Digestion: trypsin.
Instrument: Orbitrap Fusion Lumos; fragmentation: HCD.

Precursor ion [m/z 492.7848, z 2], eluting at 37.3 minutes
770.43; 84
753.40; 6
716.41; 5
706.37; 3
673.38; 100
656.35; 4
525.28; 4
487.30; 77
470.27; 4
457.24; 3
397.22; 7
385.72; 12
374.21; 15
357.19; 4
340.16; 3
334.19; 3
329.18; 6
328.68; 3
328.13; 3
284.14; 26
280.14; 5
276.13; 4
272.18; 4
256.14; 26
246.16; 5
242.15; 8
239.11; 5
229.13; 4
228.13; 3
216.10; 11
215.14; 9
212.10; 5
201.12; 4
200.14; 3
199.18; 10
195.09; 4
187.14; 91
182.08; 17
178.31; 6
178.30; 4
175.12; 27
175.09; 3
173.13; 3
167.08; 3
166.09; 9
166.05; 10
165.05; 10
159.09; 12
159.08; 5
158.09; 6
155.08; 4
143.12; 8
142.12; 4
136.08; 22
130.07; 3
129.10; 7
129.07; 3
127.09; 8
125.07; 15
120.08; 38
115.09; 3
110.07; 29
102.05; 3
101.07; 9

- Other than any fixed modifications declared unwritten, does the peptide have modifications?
  No, nothing to report.

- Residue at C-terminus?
  Arginine, symbol R.

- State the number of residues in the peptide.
  The peptide is 8 residues long.

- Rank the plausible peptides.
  {"TLPWLQAR": "99%"}

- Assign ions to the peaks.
  673.38 [y5]; 187.14 [a2]; 770.43 [y6]; 487.30 [y4]; 175.12 [y1]; 284.14 [int PW]; 256.14 [int PW-CO]; 374.21 [y3]; 385.72 [y6++]; 159.09 [imm(W)]; 101.07 [imm(Q)]; 215.14 [b2]; 242.15 [int LQ]; 397.22 [int LPW]; 753.40 [y6-NH3]; 158.09 [y1-NH3]; 246.16 [y2]; 470.27 [y4-NH3]; 357.19 [y3-NH3]; 656.35 [y5-NH3]; 229.13 [y2-NH3]; 525.28 [int PWLQ]; 328.68 [y5-NH3++]

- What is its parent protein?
  F-actin cross-linking protein (O3P69_020108, A0AAW0TJS5), residues 291 to 298.